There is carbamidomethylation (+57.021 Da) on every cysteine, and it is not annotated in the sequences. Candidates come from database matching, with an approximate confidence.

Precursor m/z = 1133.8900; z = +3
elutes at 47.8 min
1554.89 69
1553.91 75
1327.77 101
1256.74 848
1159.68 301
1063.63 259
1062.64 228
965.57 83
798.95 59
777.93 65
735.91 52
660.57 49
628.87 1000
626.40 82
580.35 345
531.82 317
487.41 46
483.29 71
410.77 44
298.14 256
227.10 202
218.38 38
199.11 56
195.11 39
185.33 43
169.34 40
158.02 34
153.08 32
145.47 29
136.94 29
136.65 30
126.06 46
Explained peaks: 626.40 y6; 965.57 y9 +PLE; 483.29 y9²⁺; 1062.64 y10 +P; 531.82 y10²⁺; 1159.68 y11 +P; 580.35 y11²⁺; 1256.74 y12 +P; 628.87 y12²⁺; 1327.77 y13 +A; 195.11 internal PP; 199.11 internal TP; 227.10 internal PE; 298.14 internal PEA; 1063.63 y10 13C
Possible identities:
1. NAETPEATTQQETDTDLPEAPPPPLEPAVIAR as its M+1 isotope, 0.25
2. N[Deamidated]AETPEATTQQETDTDLPEAPPPPLEPAVIAR, 0.15
3. NAETPEATTQQ[Deamidated]ETDTDLPEAPPPPLEPAVIAR, 0.10
4. NAETPEATTQ[Deamidated]QETDTDLPEAPPPPLEPAVIAR, 0.10
Observed mass: 3398.648 Da (M+1 peak)

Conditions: Organism: Homo sapiens. The protein sample was treated with trypsin for digestion. Fragmentation was carried out by HCD.